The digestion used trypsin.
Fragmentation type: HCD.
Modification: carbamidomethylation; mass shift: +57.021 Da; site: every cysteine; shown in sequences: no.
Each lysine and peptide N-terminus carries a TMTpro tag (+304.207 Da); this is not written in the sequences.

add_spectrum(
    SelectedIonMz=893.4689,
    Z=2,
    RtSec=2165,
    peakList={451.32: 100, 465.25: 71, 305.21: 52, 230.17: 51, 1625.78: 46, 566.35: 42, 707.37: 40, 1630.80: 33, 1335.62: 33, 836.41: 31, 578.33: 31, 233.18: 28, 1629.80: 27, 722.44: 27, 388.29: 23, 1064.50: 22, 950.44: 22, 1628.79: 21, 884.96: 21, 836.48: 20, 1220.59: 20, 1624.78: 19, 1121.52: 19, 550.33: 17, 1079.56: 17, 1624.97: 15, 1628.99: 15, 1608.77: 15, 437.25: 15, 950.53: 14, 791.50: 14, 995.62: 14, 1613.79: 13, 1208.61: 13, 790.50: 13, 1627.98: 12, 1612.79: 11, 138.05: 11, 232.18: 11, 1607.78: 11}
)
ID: CLEENNGVDK
Match probability: 0.50
Other possibilities: CIEENNGVDK (0.50)
Mass alone cannot separate the I and L versions.
Precursor neutral mass: 1784.923 Da
Peaks accounted for for the leading candidate: 451.32 (y(1)), 465.25 (b(1)), 305.21 (cleaved tag), 566.35 (y(2)), 707.37 (b(3)), 1335.62 (b(9)), 836.41 (b(4)), 578.33 (b(2)), 722.44 (y(4)), 1064.50 (b(6)), 884.96 (prec-NH3++), 836.48 (y(5)), 1220.59 (b(8)), 1121.52 (b(7)), 550.33 (a(2)), 1079.56 (y(7)), 437.25 (a(1)), 950.53 (y(6)), 1208.61 (y(8))